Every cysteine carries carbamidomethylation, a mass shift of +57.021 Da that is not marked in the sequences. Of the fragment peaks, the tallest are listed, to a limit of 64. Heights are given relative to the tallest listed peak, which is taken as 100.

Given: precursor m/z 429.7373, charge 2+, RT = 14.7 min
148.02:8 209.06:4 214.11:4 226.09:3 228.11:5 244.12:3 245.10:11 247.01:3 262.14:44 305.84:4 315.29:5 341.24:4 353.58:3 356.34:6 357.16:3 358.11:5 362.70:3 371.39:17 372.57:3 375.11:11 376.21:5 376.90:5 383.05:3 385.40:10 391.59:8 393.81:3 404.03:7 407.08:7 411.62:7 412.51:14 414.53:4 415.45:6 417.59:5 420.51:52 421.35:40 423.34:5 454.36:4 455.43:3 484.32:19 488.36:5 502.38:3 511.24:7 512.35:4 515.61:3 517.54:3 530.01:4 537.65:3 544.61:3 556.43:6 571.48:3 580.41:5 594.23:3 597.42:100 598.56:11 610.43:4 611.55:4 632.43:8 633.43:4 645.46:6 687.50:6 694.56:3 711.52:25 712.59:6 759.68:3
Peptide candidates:
1) KNQLINE	95%
Calculated mass: 857.4607 Da
Share of listed intensity explained: 55%
Bonds covered: 4 of 6
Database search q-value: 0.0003
Protein: Small ribosomal subunit protein uS15 (rpsO, P21473)
Organism: Bacillus subtilis
Observed mass: 857.460 Da
Residues the ladder does not order: K1-Q3
Peaks accounted for: 148.02 is y1, 262.14 is y2, 375.11 is y3, 488.36 is y4, 371.39 is b3, 484.32 is b4, 597.42 is b5, 711.52 is b6, 244.12 is y2-18, 245.10 is y2-17, 226.09 is b2-17, 580.41 is b5-17, 420.51 is precursor-18^2, 372.57 is b3 M+1, 598.56 is b5 M+1, 712.59 is b6 M+1

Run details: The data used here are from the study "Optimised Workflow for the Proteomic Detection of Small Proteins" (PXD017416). Material from Bacillus subtilis subsp. subtilis str. 168 was analysed. Sample details: strain: 168 trp+; material: cells (intracellular proteins); extract: Arg-C digest; method: LTQ Orbitrap Elite, CID. Fragmentation mode: CID. Fragment masses are of low resolution, good to about 0.5 m/z.